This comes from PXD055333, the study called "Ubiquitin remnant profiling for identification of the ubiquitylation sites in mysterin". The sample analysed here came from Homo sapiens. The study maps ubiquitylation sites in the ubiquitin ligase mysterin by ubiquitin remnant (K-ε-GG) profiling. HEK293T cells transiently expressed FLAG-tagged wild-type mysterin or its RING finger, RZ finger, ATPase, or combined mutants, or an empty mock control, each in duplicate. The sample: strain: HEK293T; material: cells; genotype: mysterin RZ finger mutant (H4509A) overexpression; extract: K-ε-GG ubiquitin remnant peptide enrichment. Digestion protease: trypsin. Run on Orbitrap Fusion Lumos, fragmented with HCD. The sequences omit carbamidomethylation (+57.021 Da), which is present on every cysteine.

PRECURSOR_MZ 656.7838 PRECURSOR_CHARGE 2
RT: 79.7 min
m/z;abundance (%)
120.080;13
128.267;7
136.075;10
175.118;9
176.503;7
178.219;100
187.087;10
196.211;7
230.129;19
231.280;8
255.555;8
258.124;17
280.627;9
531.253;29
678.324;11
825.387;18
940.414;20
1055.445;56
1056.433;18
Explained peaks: imm(F) 120.080, y1 175.118, a2 230.129, b2 258.124, y5 531.253, y6 678.324, y7 825.387, y8 940.414, y9 1055.445
Possible sequences:
1. AWDDFFPGSDR | 99%
PTMs: none
Molecular formula: C60H77N15O19
Theoretical neutral mass: 1311.5520 Da
Precursor mass error: +0.8 ppm
Intensity explained: 51%
Bonds covered: 6 of 10
Protein: PRA1 family protein 3 (ARL6IP5, O75915)
Position in protein: 10-20
Protein's organism: Homo sapiens
Measured neutral mass: 1311.553 Da
Residues the ladder does not order: A1-W2, P7-D10